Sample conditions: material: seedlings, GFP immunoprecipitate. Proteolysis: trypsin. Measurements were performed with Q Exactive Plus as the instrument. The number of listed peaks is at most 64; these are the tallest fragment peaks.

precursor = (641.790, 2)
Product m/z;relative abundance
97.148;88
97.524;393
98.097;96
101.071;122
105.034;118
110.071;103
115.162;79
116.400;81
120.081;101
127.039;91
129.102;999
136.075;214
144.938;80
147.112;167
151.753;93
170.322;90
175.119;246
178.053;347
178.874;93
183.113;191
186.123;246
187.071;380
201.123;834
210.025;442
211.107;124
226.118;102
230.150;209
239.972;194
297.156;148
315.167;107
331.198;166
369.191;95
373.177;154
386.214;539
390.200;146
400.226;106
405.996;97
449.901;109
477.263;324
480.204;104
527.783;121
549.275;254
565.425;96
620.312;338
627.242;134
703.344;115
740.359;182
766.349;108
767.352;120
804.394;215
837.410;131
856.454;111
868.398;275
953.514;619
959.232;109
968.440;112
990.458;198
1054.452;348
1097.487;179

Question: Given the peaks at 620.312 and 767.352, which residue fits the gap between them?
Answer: The spacing comes out at 147.040. That corresponds to methionine (M) with oxidation, residue mass 147.035.

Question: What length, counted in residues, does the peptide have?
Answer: A total of 11 residues.

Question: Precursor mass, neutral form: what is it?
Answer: 1281.565 Da = 2 × (m/z − 1.00728).

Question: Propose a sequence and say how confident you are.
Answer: EVGETM[+15.9949]AYPNR (99%)

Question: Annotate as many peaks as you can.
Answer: 136.075 = imm Y, 175.119 = y1, 201.123 = a2, 211.107 = b2-H2O, 369.191 = y3-NH3, 386.214 = y3, 549.275 = y4, 620.312 = y5, 767.352 = y6, 804.394 = y7-CH4SO, 868.398 = y7, 990.458 = y9-CH4SO, 1054.452 = y9
Probable co-eluting peptide: GKEMGQYVQDK (2+, m/z 641.81): 147.112 = y1, 186.123 = b2, 315.167 = b3, 390.200 = y3, 837.410 = y7, 1097.487 = y9